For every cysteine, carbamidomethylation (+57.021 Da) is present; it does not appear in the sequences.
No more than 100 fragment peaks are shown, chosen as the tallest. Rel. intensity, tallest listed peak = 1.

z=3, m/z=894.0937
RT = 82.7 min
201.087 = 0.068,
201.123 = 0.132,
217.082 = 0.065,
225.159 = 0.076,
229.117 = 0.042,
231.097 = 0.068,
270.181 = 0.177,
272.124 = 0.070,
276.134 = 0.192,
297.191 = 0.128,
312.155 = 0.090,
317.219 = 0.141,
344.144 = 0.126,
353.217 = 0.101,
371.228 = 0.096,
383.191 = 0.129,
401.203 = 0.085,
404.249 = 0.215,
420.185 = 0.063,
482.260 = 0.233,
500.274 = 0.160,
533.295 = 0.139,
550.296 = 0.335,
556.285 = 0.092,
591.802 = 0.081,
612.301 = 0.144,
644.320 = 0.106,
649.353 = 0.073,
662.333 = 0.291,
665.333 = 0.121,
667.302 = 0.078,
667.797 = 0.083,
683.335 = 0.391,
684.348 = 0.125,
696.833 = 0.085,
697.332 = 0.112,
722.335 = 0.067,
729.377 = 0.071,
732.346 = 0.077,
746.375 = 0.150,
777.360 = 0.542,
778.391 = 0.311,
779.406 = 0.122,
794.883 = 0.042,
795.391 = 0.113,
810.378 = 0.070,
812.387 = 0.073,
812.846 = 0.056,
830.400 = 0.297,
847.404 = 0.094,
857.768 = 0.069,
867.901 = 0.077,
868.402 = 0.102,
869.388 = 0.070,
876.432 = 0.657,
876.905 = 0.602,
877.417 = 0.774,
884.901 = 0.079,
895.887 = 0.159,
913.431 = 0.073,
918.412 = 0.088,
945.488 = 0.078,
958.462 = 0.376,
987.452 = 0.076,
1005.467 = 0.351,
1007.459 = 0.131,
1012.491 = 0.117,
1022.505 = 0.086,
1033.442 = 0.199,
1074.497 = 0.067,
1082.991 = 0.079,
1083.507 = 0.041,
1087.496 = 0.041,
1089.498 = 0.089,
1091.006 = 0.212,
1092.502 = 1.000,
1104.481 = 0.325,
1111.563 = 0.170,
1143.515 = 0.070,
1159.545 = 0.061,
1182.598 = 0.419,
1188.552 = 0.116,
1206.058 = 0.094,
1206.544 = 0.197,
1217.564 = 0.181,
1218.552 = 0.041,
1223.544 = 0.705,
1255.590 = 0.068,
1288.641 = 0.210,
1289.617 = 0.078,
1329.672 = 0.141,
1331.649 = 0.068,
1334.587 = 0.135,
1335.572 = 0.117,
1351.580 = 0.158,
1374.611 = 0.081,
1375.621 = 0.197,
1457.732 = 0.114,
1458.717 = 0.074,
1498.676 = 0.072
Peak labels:
- int(EA), 201.087
- int(VT), 201.123
- int(SE), 217.082
- int(EV), 229.117
- int(TE), 231.097
- b(3), 270.181
- int(FQ), 276.134
- int(PAK), 297.191
- y(3), 317.219
- int(EVD), 344.144
- b(4)-H2O, 353.217
- b(4), 371.228
- y(4), 404.249
- b(5)-H2O, 482.260
- b(5), 500.274
- y(5), 533.295
- b(11) 2+, 556.285
- b(12) 2+, 591.802
- int(PAKGEE), 612.301
- y(6)-H2O, 644.320
- y(6), 662.333
- b(13) 2+, 665.333
- y(12)-H2O 2+, 667.302
- y(12)-NH3 2+, 667.797
- b(14) 2+, 729.377
- y(7), 777.360
- b(15) 2+, 794.883
- y(8), 876.432
- y(9)-H2O, 987.452
- y(9), 1005.467
- b(20) 2+, 1074.497
- y(20) 2+, 1091.006
- y(10), 1092.502
- b(11), 1111.563
- b(12), 1182.598
- y(22) 2+, 1206.058
- y(11), 1223.544
- y(23) 2+, 1255.590
- b(13), 1329.672
- y(12)-NH3, 1334.587
- y(12), 1351.580
- b(14), 1457.732
- y(13), 1498.676
Candidates, best first:
* AVVTEPAKGEEAFQMSEVDEESGLK (prob. 0.99)
Molecular formula: C114H182N28O44S
Calculated monoisotopic mass: 2679.2585 Da
Precursor mass error: +0.3 ppm
From protein: Zinc finger protein 638 (ZNF638, Q14966)
Position in protein: 1867-1891
Observed mass: 2679.259 Da
Residues whose order the peaks leave open: A1-V2, P6-E11, G23-K25

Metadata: Species: Homo sapiens. The sample: strain: K562; treatment: none (nuclear proteome); extract: nuclear extract, FASP digest; method: label-free, SAX fractionation; fraction: SAX pH 3. The digest was prepared with trypsin. These are HCD spectra.